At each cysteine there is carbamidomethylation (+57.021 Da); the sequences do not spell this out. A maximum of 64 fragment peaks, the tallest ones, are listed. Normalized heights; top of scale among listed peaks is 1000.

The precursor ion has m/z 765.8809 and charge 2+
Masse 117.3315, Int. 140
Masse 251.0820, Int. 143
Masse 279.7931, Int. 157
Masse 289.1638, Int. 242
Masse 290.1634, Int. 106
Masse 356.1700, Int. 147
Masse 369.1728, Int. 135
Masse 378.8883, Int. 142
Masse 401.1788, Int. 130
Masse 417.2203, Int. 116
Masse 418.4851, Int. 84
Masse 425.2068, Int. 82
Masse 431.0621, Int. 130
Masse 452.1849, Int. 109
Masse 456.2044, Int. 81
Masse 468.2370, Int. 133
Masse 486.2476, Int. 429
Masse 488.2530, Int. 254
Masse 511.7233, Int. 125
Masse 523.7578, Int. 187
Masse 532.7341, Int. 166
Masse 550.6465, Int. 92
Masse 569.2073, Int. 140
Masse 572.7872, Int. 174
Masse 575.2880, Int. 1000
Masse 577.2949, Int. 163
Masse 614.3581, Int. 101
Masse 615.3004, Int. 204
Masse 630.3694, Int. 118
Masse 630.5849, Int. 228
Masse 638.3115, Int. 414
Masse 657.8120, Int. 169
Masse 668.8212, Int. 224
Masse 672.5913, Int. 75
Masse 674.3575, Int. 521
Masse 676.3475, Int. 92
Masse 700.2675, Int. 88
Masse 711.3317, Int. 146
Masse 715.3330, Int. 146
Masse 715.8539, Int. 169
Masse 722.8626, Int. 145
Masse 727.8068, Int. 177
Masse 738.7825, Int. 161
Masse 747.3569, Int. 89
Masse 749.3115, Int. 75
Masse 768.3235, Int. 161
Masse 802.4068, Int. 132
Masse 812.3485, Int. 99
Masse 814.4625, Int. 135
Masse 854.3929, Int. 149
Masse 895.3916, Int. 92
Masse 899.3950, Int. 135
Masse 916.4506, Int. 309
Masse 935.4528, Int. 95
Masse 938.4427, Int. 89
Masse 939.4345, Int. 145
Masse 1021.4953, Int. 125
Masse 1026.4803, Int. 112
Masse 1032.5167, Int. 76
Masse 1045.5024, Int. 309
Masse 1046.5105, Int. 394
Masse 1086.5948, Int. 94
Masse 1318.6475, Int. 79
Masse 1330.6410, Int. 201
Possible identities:
- SLADVENQVSAQNR, probability 0.99
Mods: none | Formula: C61H103N21O25 | Theoretical neutral mass: 1529.7434 Da | Source protein: Golgin B1 (GOLGB1, A0AAA9SMB5) | Location: 1529-1542 | Protein's organism: Bos taurus | Order taken from the database: S1-L2, A3-D4, N13-R14
Annotation: 289.1638 y2+ | 369.1728 b4-H2O+ | 401.1788 internal-SAQN | 417.2203 y3+ | 468.2370 b5-H2O+ | 486.2476 b5+ | 488.2530 y4+ | 572.7872 y10++ | 575.2880 y5+ | 615.3004 b6+ | 674.3575 y6+ | 711.3317 b7-H2O+ | 802.4068 y7+ | 916.4506 y8+ | 938.4427 b9-H2O+ | 939.4345 b9-NH3+ | 1026.4803 b10-NH3+ | 1045.5024 y9+ | 1046.5105 y9+ M+1 | 1330.6410 y12+

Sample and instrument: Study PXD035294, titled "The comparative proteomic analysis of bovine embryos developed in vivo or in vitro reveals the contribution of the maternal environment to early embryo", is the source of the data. Sample organism: Bos taurus. The digest was prepared with trypsin. Mass spectrometer used: timsTOF.